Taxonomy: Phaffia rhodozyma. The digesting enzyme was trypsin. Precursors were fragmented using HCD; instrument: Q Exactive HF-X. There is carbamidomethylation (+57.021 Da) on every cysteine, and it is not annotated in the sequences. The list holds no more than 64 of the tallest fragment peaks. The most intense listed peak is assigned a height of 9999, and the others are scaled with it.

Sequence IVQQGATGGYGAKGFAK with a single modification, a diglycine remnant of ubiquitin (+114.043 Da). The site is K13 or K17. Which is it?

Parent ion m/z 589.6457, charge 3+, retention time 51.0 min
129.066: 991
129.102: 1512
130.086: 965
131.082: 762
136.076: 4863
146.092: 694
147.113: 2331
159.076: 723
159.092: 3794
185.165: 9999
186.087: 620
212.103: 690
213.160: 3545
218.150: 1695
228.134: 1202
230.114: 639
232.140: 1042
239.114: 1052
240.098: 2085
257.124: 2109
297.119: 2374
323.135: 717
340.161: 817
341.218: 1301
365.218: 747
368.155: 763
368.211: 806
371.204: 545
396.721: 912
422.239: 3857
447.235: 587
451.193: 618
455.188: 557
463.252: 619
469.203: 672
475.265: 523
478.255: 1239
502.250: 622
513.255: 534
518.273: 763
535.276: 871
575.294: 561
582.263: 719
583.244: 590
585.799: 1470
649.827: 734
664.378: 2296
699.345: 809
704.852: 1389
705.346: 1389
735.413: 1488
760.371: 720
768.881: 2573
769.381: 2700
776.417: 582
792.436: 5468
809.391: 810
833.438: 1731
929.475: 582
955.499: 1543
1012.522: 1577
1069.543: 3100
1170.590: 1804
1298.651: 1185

Judged by y1 at 147.113, y2 at 218.150 and y4 at 422.239, the fit is to K13 and not to K17. Assigned site K13: IVQQGATGGYGAK(gg)GFAK.

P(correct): 99%
Peak labels: 129.066 (int GA); 129.102 (y1-H2O); 130.086 (y1-NH3); 131.082 (int TG-CO); 136.076 (imm Y); 147.113 (y1); 159.076 (int TG); 185.165 (a2); 186.087 (int QG); 212.103 (int GAT-H2O); 213.160 (b2); 218.150 (y2); 228.134 (int VQ); 230.114 (int GAT); 257.124 (int QQ); 341.218 (b3); 365.218 (y3); 368.211 (y6++); 371.204 (int GAK(gg)); 396.721 (y7++); 422.239 (y4); 447.235 (int K(gg)GF); 478.255 (y8++); 518.273 (int AK(gg)GF); 535.276 (y10++); 585.799 (y11++); 649.827 (y13++); 664.378 (y5); 704.852 (y14-H2O++); 705.346 (y14-NH3++); 735.413 (y6); 768.881 (y15-H2O++); 769.381 (y15-H2O++ isotope); 792.436 (y7); 955.499 (y8); 1012.522 (y9); 1069.543 (y10); 1170.590 (y11); 1298.651 (y13)